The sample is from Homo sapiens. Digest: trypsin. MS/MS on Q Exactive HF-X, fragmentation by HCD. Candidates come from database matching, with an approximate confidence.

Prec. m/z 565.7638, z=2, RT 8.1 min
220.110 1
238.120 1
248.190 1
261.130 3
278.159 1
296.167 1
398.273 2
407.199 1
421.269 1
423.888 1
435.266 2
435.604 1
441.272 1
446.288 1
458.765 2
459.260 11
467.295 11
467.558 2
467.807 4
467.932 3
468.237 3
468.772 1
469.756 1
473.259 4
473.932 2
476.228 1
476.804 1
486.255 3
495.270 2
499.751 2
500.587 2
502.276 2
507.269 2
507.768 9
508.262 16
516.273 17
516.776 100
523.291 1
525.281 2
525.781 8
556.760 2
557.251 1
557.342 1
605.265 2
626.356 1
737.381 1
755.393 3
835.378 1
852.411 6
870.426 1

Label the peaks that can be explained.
{"296.167": "y2", "278.159": "b2", "407.199": "b3", "626.356": "y5-H3PO4", "755.393": "y6-H3PO4", "459.260": "y7-H3PO4^2+", "261.130": "b2-NH3", "476.228": "b4-H3PO4", "605.265": "b5-H3PO4", "737.381": "b6-H3PO4", "852.411": "b7-H3PO4", "516.776": "precursor-H3PO4^2+", "556.760": "precursor-H2O^2+", "557.251": "precursor-NH3^2+"}

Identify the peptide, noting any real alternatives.
DR[+6.0201]ES[+79.9663]EK[+4.0251]DR[+6.0201] (prob. 99%)

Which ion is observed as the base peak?
m/z: 516.776 | Ion: precursor-H3PO4^2+ | Description: the whole peptide after loss of phosphoric acid

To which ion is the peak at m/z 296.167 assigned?
The peak at m/z 296.167 comes from y2, that is, the last 2 residues (DR), charge 1+.

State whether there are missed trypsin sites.
Zero missed sites.

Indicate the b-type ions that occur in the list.
b2 and b3.